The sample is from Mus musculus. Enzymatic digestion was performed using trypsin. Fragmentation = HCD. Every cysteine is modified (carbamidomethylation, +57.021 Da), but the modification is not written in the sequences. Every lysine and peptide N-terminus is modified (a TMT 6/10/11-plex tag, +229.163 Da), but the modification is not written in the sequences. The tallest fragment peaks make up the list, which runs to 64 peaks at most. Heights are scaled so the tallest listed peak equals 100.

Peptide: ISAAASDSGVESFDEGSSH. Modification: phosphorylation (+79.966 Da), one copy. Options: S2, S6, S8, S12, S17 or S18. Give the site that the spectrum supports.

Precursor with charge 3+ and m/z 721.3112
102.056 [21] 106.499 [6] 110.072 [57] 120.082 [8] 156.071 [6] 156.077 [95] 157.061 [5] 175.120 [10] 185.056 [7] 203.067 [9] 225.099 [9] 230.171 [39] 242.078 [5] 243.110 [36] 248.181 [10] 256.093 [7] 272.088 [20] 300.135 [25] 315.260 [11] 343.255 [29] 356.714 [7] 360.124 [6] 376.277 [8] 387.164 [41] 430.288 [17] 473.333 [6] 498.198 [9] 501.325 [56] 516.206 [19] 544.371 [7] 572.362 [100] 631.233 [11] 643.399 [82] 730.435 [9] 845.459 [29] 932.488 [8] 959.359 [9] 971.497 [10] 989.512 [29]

Judged by b8 at 932.488 and b9 at 989.512, the fit is to S12 and not to S8. S12 fits y4 at 387.164, y5 at 516.206 and y6 at 631.233; the alternative, S17, fails to. The site that agrees with b6 at 730.435, b7 at 845.459 and b9 at 989.512 is S12 and not S6. The location is S12: ISAAASDSGVES[Phospho]FDEGSSH.

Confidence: 0.99
Peak annotations:
- b4, 572.362
- y1, 156.077
- b5, 643.399
- imm H, 110.072
- b3, 501.325
- y4, 387.164
- cleaved tag, 230.171
- y2, 243.110
- b9, 989.512
- b7, 845.459
- b1, 343.255
- imm E, 102.056
- y5, 516.206
- b2, 430.288
- a1, 315.260
- y6, 631.233
- b9-18, 971.497
- b6, 730.435
- y2-18, 225.099
- y5-18, 498.198
- internal SD, 203.067
- imm F, 120.082
- b8, 932.488
- a4, 544.371
- internal SD-18, 185.056
- a3, 473.333